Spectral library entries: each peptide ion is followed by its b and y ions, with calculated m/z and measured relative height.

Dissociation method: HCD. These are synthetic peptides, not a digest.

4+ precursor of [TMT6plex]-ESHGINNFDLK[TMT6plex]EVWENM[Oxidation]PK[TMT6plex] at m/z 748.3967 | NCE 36
    237.168	11 = y2++
    292.156	16 = b3++
    310.686	3 = y3++
    320.666	43 = b4++
    359.213	5 = b1+
    367.707	1 = y4++
    376.276	18 = y1+
    377.208	11 = b5++
    434.230	23 = b6++
    446.245	7 = b2+
    473.328	100 = y2+
    491.251	23 = b7++
    564.785	10 = b8++
    571.982	10 = b11+++
    583.304	13 = b3+
    614.997	29 = b12+++
    620.364	6 = y3+
    622.299	17 = b9++
    640.325	19 = b4+
    648.019	12 = b13+++
    678.841	3 = b10++
    710.046	2 = b14+++
    734.407	10 = y4+
    753.060	4 = b15+++
    753.409	15 = b5+
    791.074	2 = b16+++
    817.952	3 = y9++
    857.470	7 = b11++
    863.449	7 = y5+
    867.452	5 = b6+
    874.495	3 = y10++
    921.991	19 = b12++
    932.008	6 = y11++
    971.525	17 = b13++
    981.495	3 = b7+
    1005.542	3 = y12++
    1049.529	6 = y6+
    1062.564	3 = y13++
    1064.565	7 = b14++
    1119.585	3 = y14++
    1129.086	6 = b15++
    1148.597	1 = y7+
    1186.108	5 = b16++
    1243.590	6 = b9+
    1259.625	2 = b17++
    1356.675	1 = b10+

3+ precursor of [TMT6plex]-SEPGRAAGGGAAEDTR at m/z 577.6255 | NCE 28
    175.119	1 = y1+
    276.167	89 = y2+
    378.714	3 = b5++
    391.194	1 = y3+
    446.245	5 = b2+
    606.320	1 = b12++
    643.316	9 = y14++
    670.841	3 = b13++
    728.355	100 = b14++

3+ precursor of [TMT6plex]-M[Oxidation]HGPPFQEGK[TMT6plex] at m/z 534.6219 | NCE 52
    188.642	1 = y1++
    257.636	100 = b2++
    286.147	88 = b3++
    334.673	15 = b4++
    376.276	26 = y1+
    377.206	26 = b1+
    433.297	51 = y2+
    514.265	10 = b2+
    562.340	25 = y3+
    571.286	43 = b3+
    690.398	8 = y4+
    837.467	6 = y5+
    934.520	3 = y6+